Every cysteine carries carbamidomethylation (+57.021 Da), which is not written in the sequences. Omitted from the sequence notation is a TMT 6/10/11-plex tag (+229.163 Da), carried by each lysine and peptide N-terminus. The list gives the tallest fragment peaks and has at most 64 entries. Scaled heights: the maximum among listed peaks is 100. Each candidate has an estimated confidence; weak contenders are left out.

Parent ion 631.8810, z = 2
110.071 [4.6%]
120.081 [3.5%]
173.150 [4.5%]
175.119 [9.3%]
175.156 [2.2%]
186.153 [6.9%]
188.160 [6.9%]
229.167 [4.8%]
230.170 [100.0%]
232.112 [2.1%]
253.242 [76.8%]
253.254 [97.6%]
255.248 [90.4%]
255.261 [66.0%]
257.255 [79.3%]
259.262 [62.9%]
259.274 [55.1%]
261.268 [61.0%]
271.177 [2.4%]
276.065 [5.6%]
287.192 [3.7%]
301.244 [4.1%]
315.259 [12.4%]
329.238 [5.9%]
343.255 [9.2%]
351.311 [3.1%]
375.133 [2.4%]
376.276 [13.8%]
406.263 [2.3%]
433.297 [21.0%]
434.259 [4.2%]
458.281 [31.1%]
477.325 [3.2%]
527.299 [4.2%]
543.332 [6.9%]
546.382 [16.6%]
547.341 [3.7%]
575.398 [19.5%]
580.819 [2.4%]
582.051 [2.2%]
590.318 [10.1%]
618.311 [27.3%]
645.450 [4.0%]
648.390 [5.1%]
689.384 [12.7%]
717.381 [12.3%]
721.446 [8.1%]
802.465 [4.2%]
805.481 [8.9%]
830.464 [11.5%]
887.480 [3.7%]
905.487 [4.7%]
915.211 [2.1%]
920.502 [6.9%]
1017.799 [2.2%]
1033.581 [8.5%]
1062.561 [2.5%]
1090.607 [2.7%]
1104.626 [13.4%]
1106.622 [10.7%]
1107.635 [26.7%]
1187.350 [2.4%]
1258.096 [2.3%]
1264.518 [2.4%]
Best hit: LDCVLGK, probability 0.99
Monoisotopic mass: 1261.7470 Da
Error: +0.4 ppm
Matched intensity: 28%
Bond coverage: 6 of 6
Protein: Melanoma-associated antigen p97 (MGAL_10B061956, A0A8B6ENF7)
Protein positions: 415-421
Neutral mass: 1261.747 Da
Annotated peaks:
376.276,y1
433.297,y2
546.382,y3
645.450,y4
805.481,y5
920.502,y6
343.255,b1
458.281,b2
618.311,b3
717.381,b4
830.464,b5
887.480,b6
315.259,a1
590.318,a3
689.384,a4
802.465,a5
230.170,tag ion

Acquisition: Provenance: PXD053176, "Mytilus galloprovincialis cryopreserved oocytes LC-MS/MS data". Taxon: Mytilus galloprovincialis. The sample: material: oocytes; multiplexed conditions: seawater control, DMSO 1.5 M, ethylene glycol 1.5 M, each cryoprotectant with flash freezing or monitored slow freezing; fraction: 6. Digestion of the proteins employed trypsin. Run on LTQ Orbitrap Elite.